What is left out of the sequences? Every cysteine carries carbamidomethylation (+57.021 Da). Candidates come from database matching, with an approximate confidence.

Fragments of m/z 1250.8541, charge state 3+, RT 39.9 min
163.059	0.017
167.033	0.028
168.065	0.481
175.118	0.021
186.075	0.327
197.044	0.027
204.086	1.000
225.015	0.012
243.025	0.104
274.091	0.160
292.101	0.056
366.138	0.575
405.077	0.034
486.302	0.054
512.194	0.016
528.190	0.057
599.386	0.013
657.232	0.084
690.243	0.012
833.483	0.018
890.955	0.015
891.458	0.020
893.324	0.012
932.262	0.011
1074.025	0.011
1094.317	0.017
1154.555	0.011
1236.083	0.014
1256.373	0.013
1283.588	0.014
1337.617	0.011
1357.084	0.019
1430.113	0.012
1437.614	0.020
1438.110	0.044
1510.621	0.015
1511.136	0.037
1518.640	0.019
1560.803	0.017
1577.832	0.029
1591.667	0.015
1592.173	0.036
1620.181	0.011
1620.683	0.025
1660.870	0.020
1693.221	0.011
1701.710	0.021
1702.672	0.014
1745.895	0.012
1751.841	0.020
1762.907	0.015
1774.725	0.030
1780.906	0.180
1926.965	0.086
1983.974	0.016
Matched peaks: [(175.12, "y1"), (486.30, "y4"), (599.39, "y5"), (833.48, "y7"), (168.07, "HexNAc-2H2O"), (186.08, "HexNAc-H2O"), (204.09, "HexNAc"), (366.14, "HexHexNAc"), (512.19, "HexHexNAcFuc"), (528.19, "Hex2HexNAc"), (890.96, "Y1^2"), (1154.56, "Y4^2"), (1577.83, "Y0"), (1780.91, "Y1"), (1926.97, "Y1+Fuc"), (1983.97, "Y2"), (891.46, "Y1^2 M+1")]
Top hit: MIENGSLSFLPTLR plus an N-glycan near 2173 Da; its composition is open, 0.90
Observed mass: 3749.540 Da

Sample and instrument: Enzyme: trypsin. The method of fragmentation was HCD.